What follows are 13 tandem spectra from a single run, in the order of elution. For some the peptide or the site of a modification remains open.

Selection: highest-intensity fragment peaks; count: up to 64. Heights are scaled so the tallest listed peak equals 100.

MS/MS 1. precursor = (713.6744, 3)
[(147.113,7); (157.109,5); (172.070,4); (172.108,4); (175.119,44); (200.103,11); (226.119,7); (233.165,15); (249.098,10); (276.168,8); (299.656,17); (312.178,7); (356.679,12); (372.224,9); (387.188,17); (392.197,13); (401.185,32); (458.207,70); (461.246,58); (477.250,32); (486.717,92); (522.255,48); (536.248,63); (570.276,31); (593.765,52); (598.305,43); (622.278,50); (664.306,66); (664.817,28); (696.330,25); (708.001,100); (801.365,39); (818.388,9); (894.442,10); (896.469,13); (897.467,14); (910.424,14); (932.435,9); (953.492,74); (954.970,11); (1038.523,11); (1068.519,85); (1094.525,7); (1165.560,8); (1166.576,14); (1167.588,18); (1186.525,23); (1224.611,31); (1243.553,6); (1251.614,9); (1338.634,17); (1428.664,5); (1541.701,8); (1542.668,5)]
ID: RSYEQHNGVDGLANHGQTR - 0.99
Bond coverage: 14 of 18
Identified fragments: 157.109: y1-H2O | 172.070: int. NG | 175.119: y1 | 276.168: y2 | 299.656: y5++ | 356.679: y6++ | 392.197: y7++ | 401.185: b6++ | 458.207: b7++ | 461.246: y4 | 477.250: y9++ | 486.717: b8++ | 536.248: b4 | 593.765: b10++ | 598.305: y5 | 622.278: b11++ | 664.306: b5 | 708.001: p-NH3+++ | 801.365: b6 | 896.469: y8 | 897.467: y8 M+1 | 932.435: b17++ | 953.492: y9 | 1068.519: y10 | 1167.588: y11 | 1186.525: b10 | 1224.611: y12 | 1243.553: b11 | 1541.701: b14

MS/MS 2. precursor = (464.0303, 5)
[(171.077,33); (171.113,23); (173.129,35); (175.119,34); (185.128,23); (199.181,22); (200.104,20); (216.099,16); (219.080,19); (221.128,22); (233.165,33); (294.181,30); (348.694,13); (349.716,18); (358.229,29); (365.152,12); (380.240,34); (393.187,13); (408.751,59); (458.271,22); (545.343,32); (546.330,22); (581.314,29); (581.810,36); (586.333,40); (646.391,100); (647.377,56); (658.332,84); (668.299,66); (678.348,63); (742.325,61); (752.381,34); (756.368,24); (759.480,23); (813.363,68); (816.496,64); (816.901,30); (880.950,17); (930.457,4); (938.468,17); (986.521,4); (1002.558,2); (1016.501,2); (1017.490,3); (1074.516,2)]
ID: SGAQPDKESTVDRLSEQGHFK - 0.90
Bond coverage: 7 of 20
Identified fragments: 216.099: b3 | 294.181: y2 | 658.332: y11++ | 752.381: y13++ | 813.363: b8 | 816.901: y14++ | 880.950: y15++ | 938.468: y16++

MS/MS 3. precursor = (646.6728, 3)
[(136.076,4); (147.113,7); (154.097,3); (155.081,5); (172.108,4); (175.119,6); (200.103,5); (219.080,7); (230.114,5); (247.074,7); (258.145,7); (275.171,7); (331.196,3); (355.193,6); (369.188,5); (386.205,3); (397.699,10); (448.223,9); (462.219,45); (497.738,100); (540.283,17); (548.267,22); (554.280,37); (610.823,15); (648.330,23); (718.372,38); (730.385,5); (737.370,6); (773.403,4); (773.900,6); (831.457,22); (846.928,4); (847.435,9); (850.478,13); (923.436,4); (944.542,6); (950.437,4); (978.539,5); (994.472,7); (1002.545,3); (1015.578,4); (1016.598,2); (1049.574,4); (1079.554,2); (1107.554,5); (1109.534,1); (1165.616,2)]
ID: TQVRDHGEALLAVGSEQK - 0.99
Bond coverage: 10 of 17
Identified fragments: 147.113: y1 | 230.114: b2 | 258.145: y2-NH3 | 275.171: y2 | 369.188: b6++ | 386.205: y3-H2O | 397.699: b7++ | 462.219: b8++ | 497.738: b9++ | 548.267: y5 | 554.280: b10++ | 610.823: b11++ | 718.372: y7 | 737.370: b6 | 831.457: y8 | 923.436: b8 | 944.542: y9 | 994.472: b9 | 1015.578: y10 | 1079.554: a10 | 1107.554: b10

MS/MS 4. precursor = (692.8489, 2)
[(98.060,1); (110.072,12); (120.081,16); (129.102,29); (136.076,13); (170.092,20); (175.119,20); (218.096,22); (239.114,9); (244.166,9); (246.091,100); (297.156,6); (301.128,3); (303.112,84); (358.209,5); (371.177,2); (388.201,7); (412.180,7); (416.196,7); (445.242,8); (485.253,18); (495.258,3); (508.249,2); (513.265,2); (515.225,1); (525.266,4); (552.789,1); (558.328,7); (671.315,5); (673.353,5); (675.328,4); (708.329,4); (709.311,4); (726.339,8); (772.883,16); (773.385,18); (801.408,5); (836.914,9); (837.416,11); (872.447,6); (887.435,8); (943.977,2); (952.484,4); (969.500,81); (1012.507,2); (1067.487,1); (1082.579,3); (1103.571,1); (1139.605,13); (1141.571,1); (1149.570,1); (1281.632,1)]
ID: NMGLPAQDLSNPK - 0.99
Bond coverage: 10 of 12
Identified fragments: 129.102: y1-H2O | 218.096: a2 | 244.166: y2 | 246.091: b2 | 297.156: int. PAQ | 303.112: b3 | 358.209: y3 | 388.201: a4 | 412.180: int. PAQD | 416.196: b4 | 445.242: y4 | 485.253: y9++ | 525.266: int. PAQDL | 558.328: y5 | 673.353: y6 | 801.408: y7 | 872.447: y8 | 969.500: y9 | 1082.579: y10 | 1139.605: y11

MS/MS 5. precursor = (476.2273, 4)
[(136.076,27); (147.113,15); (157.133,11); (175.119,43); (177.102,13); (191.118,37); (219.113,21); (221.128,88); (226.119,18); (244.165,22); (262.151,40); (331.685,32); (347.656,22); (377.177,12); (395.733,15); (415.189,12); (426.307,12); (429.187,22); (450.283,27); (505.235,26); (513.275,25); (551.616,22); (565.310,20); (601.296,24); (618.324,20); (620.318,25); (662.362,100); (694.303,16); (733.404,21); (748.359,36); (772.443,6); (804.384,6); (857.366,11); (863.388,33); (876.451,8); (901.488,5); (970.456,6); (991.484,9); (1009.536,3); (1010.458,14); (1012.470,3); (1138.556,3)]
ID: HGGHSFAYLQDALQDSR - 0.99
Bond coverage: 9 of 16
Identified fragments: 136.076: Imm-Y | 175.119: y1 | 262.151: y2 | 347.656: b7++ | 377.177: y3 | 429.187: b8++ | 505.235: y4 | 601.296: y5-NH3 | 618.324: y5 | 694.303: b7 | 748.359: y13-H2O++ | 804.384: y7 | 857.366: b8 | 970.456: b9

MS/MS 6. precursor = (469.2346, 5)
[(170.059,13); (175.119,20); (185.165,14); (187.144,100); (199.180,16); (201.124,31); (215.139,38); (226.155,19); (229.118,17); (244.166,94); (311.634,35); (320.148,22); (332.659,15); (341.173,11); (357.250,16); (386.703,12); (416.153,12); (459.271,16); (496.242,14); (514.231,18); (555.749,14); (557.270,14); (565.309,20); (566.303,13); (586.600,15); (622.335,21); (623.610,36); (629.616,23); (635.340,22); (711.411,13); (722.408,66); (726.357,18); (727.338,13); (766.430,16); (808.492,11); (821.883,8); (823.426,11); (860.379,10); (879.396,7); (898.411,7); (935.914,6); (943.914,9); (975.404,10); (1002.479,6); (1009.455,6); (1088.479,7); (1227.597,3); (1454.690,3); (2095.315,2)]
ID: VEDFNRHLDTLTEHYDIPK - 0.90
Bond coverage: 6 of 18
Identified fragments: 201.124: a2 | 226.155: y2-H2O | 229.118: b2 | 244.166: y2 | 357.250: y3 | 386.703: y6++ | 635.340: y5 | 898.411: b7

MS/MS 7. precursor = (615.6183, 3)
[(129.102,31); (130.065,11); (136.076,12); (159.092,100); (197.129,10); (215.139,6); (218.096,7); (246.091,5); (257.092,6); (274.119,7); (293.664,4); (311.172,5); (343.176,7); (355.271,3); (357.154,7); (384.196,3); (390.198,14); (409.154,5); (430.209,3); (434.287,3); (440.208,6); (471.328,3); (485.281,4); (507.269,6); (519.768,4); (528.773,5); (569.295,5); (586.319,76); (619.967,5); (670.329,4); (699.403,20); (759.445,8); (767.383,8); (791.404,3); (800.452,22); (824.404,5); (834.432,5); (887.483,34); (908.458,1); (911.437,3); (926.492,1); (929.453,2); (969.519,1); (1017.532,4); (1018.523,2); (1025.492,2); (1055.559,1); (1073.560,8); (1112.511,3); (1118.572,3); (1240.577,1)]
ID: NMYPVQSNSGPYFNAR - 0.90
Bond coverage: 9 of 15
Identified fragments: 136.076: Imm-Y | 218.096: a2 | 246.091: b2 | 343.176: y3-NH3 | 384.196: y6++ | 409.154: b3 | 507.269: y4 | 670.329: y5 | 767.383: y6 | 824.404: y7 | 911.437: y8 | 1112.511: y10 | 1240.577: y11
Probable co-eluting peptide: GVWSTLPVNEK, 2+, precursor 615.33. Ions: 390.198: y3 | 430.209: b4 | 586.319: y5 | 699.403: y6 | 800.452: y7 | 887.483: y8 | 1073.560: y9

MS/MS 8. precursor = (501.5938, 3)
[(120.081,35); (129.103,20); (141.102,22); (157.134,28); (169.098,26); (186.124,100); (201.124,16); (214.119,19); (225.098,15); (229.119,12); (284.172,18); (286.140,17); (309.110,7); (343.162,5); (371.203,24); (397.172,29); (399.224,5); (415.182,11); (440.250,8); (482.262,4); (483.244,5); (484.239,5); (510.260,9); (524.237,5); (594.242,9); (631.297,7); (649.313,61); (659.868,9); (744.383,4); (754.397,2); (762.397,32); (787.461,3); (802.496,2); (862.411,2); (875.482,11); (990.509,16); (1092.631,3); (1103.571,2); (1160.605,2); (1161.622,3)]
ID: NVEGLDLLFMSHK - 0.99
Bond coverage: 8 of 12
Identified fragments: 120.081: Imm-F | 129.103: y1-H2O | 186.124: a2 | 201.124: int. VE-CO | 214.119: b2 | 225.098: int. SH | 229.119: int. VE | 284.172: y2 | 286.140: int. VEG | 343.162: b3 | 371.203: y3 | 399.224: int. VEGL | 415.182: int. EGLD | 484.239: y4-H2O | 631.297: y5-H2O | 649.313: y5 | 744.383: y6-H2O | 762.397: y6 | 875.482: y7 | 990.509: y8 | 1160.605: y10

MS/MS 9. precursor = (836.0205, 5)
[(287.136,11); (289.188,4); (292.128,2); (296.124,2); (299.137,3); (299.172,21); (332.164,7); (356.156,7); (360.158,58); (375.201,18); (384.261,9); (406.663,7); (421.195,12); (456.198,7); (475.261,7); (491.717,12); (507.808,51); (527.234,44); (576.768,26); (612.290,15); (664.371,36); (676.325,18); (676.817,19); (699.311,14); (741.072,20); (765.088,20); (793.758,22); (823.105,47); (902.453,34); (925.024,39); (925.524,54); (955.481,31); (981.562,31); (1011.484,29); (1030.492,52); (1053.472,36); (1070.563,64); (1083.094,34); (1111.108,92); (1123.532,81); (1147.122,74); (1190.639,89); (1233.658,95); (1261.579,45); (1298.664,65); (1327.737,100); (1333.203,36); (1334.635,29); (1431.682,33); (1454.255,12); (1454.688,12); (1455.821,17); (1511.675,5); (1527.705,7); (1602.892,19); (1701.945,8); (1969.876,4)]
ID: VMEPDPYSDHVAAVAQSSAGSDLFVFKPSEPRPLYIQK - 0.90
Bond coverage: 12 of 37
Identified fragments: 287.136: int. AQS | 299.172: int. VAQ | 332.164: a3 | 360.158: b3 | 507.808: y8++ | 664.371: y11++ | 699.311: int. PYSDHV | 741.072: y19+++ | 793.758: y21+++ | 925.024: y15++ | 925.524: y15++ M+1 | 981.562: y16++ | 1111.108: y19++ | 1233.658: y22++ | 1327.737: y11 | 1333.203: y24++ | 1455.821: y12 | 1511.675: b14 | 1602.892: y13 | 1701.945: y14

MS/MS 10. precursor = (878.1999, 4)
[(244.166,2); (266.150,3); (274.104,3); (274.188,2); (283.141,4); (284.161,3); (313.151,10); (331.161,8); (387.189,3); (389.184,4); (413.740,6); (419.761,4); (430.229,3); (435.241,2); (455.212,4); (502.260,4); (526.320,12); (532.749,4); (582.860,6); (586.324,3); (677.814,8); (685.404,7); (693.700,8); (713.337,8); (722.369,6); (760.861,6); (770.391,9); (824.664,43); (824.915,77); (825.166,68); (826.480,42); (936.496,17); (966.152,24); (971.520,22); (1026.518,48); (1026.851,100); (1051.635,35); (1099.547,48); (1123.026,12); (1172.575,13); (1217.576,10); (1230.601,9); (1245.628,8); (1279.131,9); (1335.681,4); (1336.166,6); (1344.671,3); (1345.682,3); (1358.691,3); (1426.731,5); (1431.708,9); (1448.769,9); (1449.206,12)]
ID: LTPNAGSDRSFVWHALDYADELPKPEQLAIR - 0.60
Identified fragments: 413.740: y7++ | 526.320: y9++ | 582.860: y10++ | 693.700: y18+++ | 826.480: y7 | 971.520: y17++ | 1051.635: y9 | 1245.628: b12 | 1426.731: y24-NH3++ | 1431.708: b13

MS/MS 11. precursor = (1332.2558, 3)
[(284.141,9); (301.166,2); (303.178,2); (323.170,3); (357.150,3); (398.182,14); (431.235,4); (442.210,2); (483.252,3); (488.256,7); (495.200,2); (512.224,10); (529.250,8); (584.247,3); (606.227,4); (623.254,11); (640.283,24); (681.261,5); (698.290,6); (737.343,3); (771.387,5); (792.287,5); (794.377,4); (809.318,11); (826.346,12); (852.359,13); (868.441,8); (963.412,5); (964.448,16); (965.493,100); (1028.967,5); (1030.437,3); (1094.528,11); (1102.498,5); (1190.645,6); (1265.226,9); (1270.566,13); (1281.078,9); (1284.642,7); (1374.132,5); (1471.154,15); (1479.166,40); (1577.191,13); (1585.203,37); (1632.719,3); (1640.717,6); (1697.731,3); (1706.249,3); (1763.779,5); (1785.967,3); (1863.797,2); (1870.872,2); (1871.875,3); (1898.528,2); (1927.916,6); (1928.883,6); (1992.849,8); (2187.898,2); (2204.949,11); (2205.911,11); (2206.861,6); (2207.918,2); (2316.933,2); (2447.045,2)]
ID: DAPWNNQPDPNWNNQFEGPWNNQHEPPPWGGAQR - 0.99
Bond coverage: 17 of 33
Identified fragments: 284.141: int. PW | 303.178: y2 | 357.150: int. NNQ | 398.182: int. PWN | 431.235: y4 | 483.252: y9++ | 488.256: y5 | 512.224: int. PWNN | 584.247: b5 | 640.283: int. PWNNQ | 681.261: b6-NH3 | 698.290: b6 | 737.343: y13++ | 771.387: y7 | 794.377: y14++ | 809.318: b7-NH3 | 826.346: b7 | 868.441: y8 | 964.448: y17++ | 965.493: y9 | 1028.967: y18++ | 1094.528: y10 | 1102.498: y19++ | 1479.166: y25++ | 1585.203: y27++ | 1640.717: y28-NH3++ | 1697.731: y29-NH3++ | 1706.249: y29++ | 1870.872: y16 | 1871.875: y16 M+1 | 1927.916: y17

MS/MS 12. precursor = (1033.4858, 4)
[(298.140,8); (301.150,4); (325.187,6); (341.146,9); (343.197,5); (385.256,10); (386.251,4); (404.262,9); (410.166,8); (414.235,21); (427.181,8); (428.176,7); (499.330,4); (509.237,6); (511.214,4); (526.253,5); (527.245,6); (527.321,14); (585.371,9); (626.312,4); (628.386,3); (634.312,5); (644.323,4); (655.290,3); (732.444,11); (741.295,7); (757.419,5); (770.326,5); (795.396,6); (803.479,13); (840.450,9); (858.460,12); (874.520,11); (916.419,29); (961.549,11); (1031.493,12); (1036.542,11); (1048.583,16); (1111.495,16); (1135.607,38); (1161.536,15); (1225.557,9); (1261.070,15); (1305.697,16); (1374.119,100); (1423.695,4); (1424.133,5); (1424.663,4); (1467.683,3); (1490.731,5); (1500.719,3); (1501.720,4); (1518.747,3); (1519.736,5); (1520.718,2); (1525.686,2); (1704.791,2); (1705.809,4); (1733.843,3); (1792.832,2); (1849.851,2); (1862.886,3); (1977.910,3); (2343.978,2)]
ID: LTQAITETPENSVPEAEVEDDEGWMSHVLQFEDKTR - 0.90
Bond coverage: 16 of 35
Identified fragments: 298.140: int. PEA | 301.150: int. TQA | 325.187: b3-H2O | 341.146: int. PEN | 343.197: b3 | 386.251: y3-H2O | 404.262: y3 | 414.235: b4 | 427.181: int. PEAE | 428.176: int. PENS | 526.253: int. PEAEV | 527.245: int. PENSV | 527.321: b5 | 655.290: int. PEAEVE | 795.396: y6 | 840.450: b8-H2O | 858.460: b8 | 916.419: y23+++ | 1036.542: y8 | 1111.495: y18++ | 1135.607: y9 | 1225.557: y20++ | 1261.070: y21++ | 1374.119: y23++ | 1490.731: y12 | 1733.843: y14 | 1862.886: y15 | 1977.910: y16

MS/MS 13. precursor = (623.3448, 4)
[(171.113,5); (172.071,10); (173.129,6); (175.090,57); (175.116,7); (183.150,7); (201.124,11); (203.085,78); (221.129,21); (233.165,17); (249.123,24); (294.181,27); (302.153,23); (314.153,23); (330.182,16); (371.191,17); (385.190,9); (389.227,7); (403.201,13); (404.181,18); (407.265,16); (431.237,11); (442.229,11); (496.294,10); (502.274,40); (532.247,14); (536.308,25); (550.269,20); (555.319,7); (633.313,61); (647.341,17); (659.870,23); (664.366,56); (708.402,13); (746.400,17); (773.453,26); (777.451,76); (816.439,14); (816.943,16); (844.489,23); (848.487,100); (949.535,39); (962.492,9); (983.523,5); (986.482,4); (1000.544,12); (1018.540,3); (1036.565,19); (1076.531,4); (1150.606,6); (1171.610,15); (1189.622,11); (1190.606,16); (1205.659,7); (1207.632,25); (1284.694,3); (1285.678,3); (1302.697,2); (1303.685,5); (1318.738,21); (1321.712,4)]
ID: LKDALLDHDLALPLCLLMAQQR - 0.90
Bond coverage: 10 of 21
Identified fragments: 175.116: y1 | 431.237: y3 | 502.274: y4 | 633.313: y5 | 659.870: b12++ | 708.402: b13++ | 746.400: y6 | 816.439: b15++ | 816.943: b15++ M+1 | 962.492: y8 | 1205.659: b11 | 1318.738: b12

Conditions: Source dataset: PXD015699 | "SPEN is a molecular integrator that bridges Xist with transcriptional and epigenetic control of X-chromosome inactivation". This sample is of Mus musculus origin. Conditions of this sample: material: nuclear extract; extract: GFP-trap immunoprecipitate. The peptides come from proteins digested with trypsin. For these measurements the instrument was Q Exactive HF-X and fragmentation was done by HCD.